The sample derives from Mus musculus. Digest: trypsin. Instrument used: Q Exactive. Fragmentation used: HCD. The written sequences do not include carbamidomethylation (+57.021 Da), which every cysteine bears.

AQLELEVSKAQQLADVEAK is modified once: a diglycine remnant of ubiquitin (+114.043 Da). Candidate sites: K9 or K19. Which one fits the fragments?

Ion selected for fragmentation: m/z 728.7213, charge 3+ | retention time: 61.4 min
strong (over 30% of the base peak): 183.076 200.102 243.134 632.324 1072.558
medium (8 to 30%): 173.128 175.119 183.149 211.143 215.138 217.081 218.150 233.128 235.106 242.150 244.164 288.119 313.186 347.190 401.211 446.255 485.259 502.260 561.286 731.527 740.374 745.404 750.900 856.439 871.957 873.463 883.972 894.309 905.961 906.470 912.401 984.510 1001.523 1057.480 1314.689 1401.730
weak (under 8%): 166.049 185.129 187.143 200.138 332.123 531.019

The modification resides on K9; written in full, AQLELEVSK(gg)AQQLADVEAK. A modification at K9 accounts for y5 at 561.286, y6 at 632.324 and y10 at 1072.558, whereas one at K19 does not.

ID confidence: 99%
Peak identities: 183.076 b2-NH3, 185.129 internal-LA, 200.102 b2, 200.138 y2-H2O, 215.138 internal-LE-CO, 218.150 y2, 242.150 internal-QL, 243.134 internal-LE, 313.186 b3, 347.190 y3, 401.211 internal-SK(gg)A, 446.255 y4, 485.259 internal-LELE, 561.286 y5, 632.324 y6, 745.404 y7, 750.900 y13++, 856.439 y8-NH3, 871.957 y15++, 873.463 y8, 1001.523 y9, 1072.558 y10, 1314.689 y11, 1401.730 y12